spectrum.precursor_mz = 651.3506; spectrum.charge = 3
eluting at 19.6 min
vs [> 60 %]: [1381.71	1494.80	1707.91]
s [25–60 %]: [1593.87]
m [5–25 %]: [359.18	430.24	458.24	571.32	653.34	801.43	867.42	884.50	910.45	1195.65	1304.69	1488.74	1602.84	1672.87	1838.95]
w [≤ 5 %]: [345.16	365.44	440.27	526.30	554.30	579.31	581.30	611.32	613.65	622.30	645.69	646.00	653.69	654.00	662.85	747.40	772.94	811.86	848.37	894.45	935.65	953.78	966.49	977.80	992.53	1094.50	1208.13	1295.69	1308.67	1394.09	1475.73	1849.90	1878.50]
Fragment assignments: 884.50 y8, 1195.65 y11 +PVD, 662.85 y12^2+ +E, 1381.71 y13 +G, 1494.80 y14 +I, 1593.87 y15 +V, 1707.91 y16 +N, 1838.95 y17 +M, 359.18 b3 +IMN, 458.24 b4 +V, 571.32 b5 +I, 554.30 b5-NH3, 611.32 b6-NH3, 1602.84 b15-H2O, 894.45 b17-H2O^2+, 345.16 internal MNV
Interpretation: IMNVIGEPVDERGPINAK - 90%
PTMs: none
Calculated monoisotopic mass: 1951.0197 Da
Backbone bonds with an ion: 8 of 17
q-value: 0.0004
Measured neutral mass: 1951.030 Da

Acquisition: The sample was obtained from Pythium sp. PV So7. The sample: strain: Pi-S; material: cell-free culture filtrate; medium: Sabouraud dextrose broth; time: 7 days; treatment: 37 °C (body temperature). The digest was prepared with trypsin. Analysis was carried out on Bruker Daltonics micrOTOF series.